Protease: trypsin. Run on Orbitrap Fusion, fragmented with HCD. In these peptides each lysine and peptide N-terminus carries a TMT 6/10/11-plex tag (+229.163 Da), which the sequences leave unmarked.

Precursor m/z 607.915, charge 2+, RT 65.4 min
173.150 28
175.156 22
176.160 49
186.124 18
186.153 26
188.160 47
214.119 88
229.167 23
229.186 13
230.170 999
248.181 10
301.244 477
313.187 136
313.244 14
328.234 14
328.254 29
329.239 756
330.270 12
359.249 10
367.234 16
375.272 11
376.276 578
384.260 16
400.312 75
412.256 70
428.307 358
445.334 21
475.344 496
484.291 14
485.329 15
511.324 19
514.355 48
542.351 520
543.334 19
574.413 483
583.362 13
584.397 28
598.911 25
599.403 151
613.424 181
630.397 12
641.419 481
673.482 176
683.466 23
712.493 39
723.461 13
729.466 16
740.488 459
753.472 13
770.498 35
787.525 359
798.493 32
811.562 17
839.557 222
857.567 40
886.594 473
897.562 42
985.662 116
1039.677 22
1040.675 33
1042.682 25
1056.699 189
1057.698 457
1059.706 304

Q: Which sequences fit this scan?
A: VVNVVVK, secure

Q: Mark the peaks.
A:
internal-VN-28	186.124
internal-VN	214.119
tag ion	230.170
a1	301.244
internal-VNV	313.187
b1	329.239
y1-17	359.249
y1	376.276
a2	400.312
internal-VNVV	412.256
b2	428.307
y2	475.344
a3	514.355
b3	542.351
y3	574.413
p-18^2	598.911
p-17^2	599.403
a4	613.424
b4	641.419
y4	673.482
a5	712.493
b5-17	723.461
b5	740.488
y5-17	770.498
y5	787.525
a6	811.562
b6	839.557
y6	886.594

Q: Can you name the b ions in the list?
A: b1, b2, b3, b4, b5 and b6.

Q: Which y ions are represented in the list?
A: y1, y2, y3, y4, y5 and y6.

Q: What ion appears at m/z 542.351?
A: The signal at m/z 542.351 corresponds to b3, namely the first 3 residues (VVN), charge 1+.

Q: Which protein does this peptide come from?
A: LD35843p (Dmel\CG8187, Q7K1W5), residues 101 to 107.